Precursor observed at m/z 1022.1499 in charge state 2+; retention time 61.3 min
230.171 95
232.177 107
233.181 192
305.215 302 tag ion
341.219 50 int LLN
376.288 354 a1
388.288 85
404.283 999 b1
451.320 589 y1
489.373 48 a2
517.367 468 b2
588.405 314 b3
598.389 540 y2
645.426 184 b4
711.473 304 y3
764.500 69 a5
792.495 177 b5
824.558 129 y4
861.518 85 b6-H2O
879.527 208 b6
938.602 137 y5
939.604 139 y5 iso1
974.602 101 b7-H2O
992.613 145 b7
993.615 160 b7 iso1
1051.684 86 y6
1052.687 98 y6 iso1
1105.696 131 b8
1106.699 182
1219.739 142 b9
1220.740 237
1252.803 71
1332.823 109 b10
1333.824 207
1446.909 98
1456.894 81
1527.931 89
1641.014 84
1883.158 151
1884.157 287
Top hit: (+304.21)-VIAGFSLLNLLFK(+304.21)
Assignment confidence: 0.99
Mods: a TMTpro tag on the N-terminus and a TMTpro tag on K13 | Elemental formula: C87[13C]14H165N17[15N]4O22 | Calculated monoisotopic mass: 2042.2789 Da | Explained intensity: 76% | Backbone bonds with an ion: 12 of 12 | Organism: Homo sapiens | Observed mass: 2042.285 Da | Order taken from the database: none

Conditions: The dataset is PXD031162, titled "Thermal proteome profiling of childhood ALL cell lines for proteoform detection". Source organism: Homo sapiens. Conditions of this sample: material: cells; health: childhood B cell precursor acute lymphoblastic leukemia; extract: soluble protein after heat treatment; fraction: 56. Peptides were produced with trypsin as the protease. The measurements used Q Exactive HF as the mass spectrometer and HCD for fragmentation.